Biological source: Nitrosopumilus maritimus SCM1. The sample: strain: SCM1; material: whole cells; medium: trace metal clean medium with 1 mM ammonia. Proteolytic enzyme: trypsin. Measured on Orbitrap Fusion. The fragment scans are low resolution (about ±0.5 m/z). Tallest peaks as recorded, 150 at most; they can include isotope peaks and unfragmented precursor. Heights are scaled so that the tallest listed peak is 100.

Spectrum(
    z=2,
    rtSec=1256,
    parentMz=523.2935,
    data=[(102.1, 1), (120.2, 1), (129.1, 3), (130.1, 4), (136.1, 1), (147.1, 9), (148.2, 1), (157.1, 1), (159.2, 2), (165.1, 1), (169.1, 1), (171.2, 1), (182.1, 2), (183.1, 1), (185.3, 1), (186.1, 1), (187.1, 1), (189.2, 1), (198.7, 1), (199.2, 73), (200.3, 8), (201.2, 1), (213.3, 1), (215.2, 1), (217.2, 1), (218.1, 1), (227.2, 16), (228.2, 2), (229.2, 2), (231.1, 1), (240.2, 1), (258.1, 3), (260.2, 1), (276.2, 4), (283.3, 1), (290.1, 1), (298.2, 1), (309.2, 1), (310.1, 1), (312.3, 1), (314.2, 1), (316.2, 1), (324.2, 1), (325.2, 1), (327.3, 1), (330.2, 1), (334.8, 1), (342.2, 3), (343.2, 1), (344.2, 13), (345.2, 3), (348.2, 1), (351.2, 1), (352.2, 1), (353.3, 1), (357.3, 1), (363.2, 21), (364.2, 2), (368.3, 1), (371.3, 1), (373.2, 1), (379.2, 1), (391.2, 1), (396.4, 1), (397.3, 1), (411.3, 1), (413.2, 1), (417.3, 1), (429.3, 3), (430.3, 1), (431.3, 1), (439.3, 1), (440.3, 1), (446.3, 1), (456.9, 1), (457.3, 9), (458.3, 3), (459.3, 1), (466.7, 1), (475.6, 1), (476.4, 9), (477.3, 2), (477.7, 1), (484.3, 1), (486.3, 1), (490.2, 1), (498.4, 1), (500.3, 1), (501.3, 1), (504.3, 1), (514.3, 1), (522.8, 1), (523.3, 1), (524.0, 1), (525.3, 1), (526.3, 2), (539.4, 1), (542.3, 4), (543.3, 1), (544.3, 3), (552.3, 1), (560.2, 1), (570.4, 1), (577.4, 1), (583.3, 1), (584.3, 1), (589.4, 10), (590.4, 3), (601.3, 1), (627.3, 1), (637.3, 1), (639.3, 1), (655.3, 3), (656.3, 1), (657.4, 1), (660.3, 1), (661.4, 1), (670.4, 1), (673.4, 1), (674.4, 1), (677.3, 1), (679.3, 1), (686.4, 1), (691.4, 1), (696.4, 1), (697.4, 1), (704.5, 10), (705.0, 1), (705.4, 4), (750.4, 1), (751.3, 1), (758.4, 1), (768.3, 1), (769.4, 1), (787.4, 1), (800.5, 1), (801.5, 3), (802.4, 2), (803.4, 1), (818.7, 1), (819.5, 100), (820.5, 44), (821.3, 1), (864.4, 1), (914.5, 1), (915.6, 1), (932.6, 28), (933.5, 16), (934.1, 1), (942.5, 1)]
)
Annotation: 147.1 (y1 +K), 276.2 (y2 +E), 363.2 (y3 +S), 476.4 (y4 +I), 589.4 (y5 +I), 704.5 (y6 +D), 819.5 (y7 +D), 932.6 (y8 +I), 227.2 (b2 +II), 342.2 (b3 +D), 457.3 (b4 +D), 129.1 (y1-H2O), 130.1 (y1-NH3), 258.1 (y2-H2O), 801.5 (y7-H2O), 199.2 (a2), 429.3 (a4), 542.3 (a5), 364.2 (y3 M+1), 477.3 (y4 M+1), 590.4 (y5 M+1), 820.5 (y7 M+1), 933.5 (y8 M+1)
Peptide candidates:
  IIDDIISEK (prob. 99%)
Formula: C46H80N10O17
Calculated mass: 1044.5703 Da
Backbone bonds with an ion: 8 of 8
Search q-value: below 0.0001
Observed mass: 1044.572 Da